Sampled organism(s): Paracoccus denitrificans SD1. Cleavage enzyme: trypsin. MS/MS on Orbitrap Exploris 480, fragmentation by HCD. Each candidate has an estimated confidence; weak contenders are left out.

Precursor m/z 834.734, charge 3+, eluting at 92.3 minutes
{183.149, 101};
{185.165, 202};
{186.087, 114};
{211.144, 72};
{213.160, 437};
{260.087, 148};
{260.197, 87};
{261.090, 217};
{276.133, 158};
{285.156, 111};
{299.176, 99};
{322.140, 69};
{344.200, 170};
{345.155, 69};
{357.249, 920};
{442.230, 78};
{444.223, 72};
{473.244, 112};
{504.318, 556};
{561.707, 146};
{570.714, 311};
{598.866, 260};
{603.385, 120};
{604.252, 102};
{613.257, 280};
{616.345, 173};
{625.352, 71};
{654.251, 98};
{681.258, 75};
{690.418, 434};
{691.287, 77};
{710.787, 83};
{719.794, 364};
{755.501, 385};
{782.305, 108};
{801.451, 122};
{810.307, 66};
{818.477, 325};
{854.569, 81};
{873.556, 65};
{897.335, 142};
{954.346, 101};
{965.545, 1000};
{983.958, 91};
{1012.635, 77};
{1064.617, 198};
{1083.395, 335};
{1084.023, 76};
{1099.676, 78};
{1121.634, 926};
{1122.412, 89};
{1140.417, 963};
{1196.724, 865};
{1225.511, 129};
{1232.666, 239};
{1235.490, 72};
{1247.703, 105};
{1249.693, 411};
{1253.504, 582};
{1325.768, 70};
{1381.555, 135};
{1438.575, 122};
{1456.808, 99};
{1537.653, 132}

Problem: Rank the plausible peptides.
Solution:
1. SGDAEGHQDGEGIQGVFQSVFPIK - 0.99

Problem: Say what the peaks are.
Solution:
y8 965.545
b12 1140.417
y10 1121.634
y3 357.249
b13 1253.504
y4 504.318
y6 690.418
y11 1249.693
b15^2 719.794
b11 1083.395
y7 818.477
b12^2 570.714
y11-17 1232.666
y9 1064.617
y11-18^2 616.345
FQ internal 276.133
b3 260.087
b12-18^2 561.707
b9 897.335
b14 1381.555
b16 1537.653
a13 1225.511
b15 1438.575
y7-17 801.451
y5 603.385
QG internal 186.087
QGV internal 285.156
b8 782.305
b10 954.346
PI-28 internal 183.149
b7 654.251
b12-18 1122.412
y2 260.197
b15-18^2 710.787
b14^2 691.287
PI internal 211.144
b13-18 1235.490
y11^2 625.352
Apparently also in the isolation window: IVMEPSSAVPLATILK (2+), giving b2 213.160, b3 344.200, b4 473.244, y7 755.501, y8 854.569, y10 1012.635, y11 1099.676, y12 1196.724, y13 1325.768, y14 1456.808